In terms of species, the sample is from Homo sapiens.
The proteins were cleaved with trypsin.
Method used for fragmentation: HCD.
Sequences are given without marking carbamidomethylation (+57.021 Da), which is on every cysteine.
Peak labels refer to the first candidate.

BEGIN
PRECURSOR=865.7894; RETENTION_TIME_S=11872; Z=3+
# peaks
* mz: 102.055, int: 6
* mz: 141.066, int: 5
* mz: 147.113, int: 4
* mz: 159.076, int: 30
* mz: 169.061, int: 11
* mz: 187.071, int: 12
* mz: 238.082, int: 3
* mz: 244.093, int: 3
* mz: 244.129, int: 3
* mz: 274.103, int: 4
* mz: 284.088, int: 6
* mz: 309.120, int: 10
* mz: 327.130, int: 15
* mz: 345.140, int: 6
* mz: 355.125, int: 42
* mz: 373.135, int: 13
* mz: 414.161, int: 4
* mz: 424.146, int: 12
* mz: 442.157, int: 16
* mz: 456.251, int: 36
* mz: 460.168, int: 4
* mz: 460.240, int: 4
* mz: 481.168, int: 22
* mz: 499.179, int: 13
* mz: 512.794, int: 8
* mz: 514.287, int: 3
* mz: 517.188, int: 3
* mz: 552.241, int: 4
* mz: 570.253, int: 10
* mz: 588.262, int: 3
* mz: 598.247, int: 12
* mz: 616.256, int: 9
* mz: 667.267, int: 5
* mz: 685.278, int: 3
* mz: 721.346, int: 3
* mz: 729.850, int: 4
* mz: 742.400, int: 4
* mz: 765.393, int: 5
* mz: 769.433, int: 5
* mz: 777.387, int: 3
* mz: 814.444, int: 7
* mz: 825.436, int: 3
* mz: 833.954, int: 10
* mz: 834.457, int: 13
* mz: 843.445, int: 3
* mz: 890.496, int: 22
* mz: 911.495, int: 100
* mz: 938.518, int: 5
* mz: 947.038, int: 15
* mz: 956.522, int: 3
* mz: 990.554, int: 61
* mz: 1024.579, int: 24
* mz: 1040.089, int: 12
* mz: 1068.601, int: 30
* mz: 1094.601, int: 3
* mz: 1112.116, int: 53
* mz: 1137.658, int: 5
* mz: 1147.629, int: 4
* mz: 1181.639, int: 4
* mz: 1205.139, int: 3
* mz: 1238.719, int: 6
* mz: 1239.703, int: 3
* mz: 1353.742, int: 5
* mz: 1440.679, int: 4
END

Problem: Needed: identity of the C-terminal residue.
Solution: Lysine, symbol K.

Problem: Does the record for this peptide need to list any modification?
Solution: Yes. The peptide carries the following: deamidation on N3.

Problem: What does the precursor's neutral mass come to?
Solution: 2594.346 Da. Working: subtract the proton mass 1.00728 from the m/z, then multiply by 3.

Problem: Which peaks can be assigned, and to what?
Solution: 147.11 is y(1) +K; 460.24 is y(4) +PTD; 814.44 is y(7) +PTR; 911.50 is y(8) +P; 456.25 is y(8)^2; 1024.58 is y(9) +L; 512.79 is y(9)^2; 1137.66 is y(10) +I; 1238.72 is y(11) +T; 1353.74 is y(12) +D; 769.43 is y(14)^2 +AL; 833.95 is y(15)^2 +E; 890.50 is y(16)^2 +L; 947.04 is y(17)^2 +L; 990.55 is y(18)^2 +S; 1040.09 is y(19)^2 +V; 1068.60 is y(20)^2 +G; 1112.12 is y(21)^2 +S; 1147.63 is y(22)^2 +A; 1205.14 is y(23)^2 +N(deam); 187.07 is b(2) +EG; 373.14 is b(4) +N(deam)A; 460.17 is b(5) +S; 517.19 is b(6) +G; 616.26 is b(7) +V; 244.13 is y(2)-18; 825.44 is y(15)-17^2; 938.52 is y(17)-17^2; 169.06 is b(2)-18; 284.09 is b(3)-18; 355.13 is b(4)-18; 442.16 is b(5)-18; 499.18 is b(6)-18; 598.25 is b(7)-18; 685.28 is b(8)-18; 1440.68 is b(15)-18; 102.06 is a(1); 159.08 is a(2); 274.10 is a(3); 345.14 is a(4); 588.26 is a(7); 244.09 is internal GN(deam)A; 834.46 is y(15)^2 isotope

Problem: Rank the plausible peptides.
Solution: {"EGN(deam)ASGVSLLEALDTILPPTRPTDK": "secure"}

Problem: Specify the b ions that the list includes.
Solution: b2, b4, b5, b6 and b7.